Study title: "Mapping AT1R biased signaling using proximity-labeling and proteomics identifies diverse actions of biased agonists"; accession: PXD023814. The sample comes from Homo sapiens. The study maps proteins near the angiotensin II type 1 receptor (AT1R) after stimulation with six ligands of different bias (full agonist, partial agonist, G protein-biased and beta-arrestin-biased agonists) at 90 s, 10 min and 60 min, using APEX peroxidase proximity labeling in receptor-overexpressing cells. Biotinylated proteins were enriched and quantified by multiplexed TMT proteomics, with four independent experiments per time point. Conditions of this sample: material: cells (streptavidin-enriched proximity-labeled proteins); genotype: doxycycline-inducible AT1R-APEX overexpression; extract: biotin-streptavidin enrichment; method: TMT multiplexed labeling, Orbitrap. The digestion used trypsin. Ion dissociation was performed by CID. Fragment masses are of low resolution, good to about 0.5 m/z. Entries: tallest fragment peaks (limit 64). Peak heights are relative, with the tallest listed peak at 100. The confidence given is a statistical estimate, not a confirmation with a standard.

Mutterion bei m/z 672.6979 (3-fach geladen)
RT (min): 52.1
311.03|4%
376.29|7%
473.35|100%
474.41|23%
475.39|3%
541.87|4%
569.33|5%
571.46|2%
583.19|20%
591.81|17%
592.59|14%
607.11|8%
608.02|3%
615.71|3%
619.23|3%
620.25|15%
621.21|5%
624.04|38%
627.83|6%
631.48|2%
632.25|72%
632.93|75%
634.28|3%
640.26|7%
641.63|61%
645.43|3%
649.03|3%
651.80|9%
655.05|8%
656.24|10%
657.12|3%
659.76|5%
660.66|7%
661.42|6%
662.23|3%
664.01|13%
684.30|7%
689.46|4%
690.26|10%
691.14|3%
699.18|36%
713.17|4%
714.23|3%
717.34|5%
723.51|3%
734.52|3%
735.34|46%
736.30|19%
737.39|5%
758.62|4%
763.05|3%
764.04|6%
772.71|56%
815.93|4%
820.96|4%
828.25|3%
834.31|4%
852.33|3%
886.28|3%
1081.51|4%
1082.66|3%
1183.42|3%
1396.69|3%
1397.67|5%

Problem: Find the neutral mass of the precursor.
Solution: 2015.072 Da. Working: subtract the proton mass 1.00728 from the m/z, then multiply by 3.

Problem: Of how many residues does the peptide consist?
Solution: It has 14 residues.

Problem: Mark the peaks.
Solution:
  376.29 y(1) +K(tmt)
  473.35 y(2) +P
  620.25 y(3) +F
  735.34 y(4) +D
  569.33 b(3) +(tmt)-PIE
  684.30 b(4) +D
  852.33 b(6) +PA
  1081.51 b(8) +ND
  591.81 b(9)++ +T
  641.63 b(10)++ +V
  1396.69 b(11) +D
  699.18 b(11)++
  772.71 b(12)++ +F
  820.96 b(13)++ +P
  717.34 y(4)-H2O
  632.25 b(10)-H2O++
  656.24 a(4)
  583.19 y(8)++ or b(9)-H2O++
  690.26 b(11)-H2O++ or b(11)-NH3++
  474.41 y(2) isotope
  621.21 y(3) isotope
  736.30 y(4) isotope
  1082.66 b(8) isotope

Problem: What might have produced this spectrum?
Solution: (tmt)-PIEDPANDTVDFPK(tmt)
Posterior probability: 99%
Other contenders: none close

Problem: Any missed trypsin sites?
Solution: None present.

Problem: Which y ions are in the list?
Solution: y1, y2, y3 and y4.

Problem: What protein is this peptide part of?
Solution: Catenin delta-1 (CTNND1, O60716), residues 635 to 648.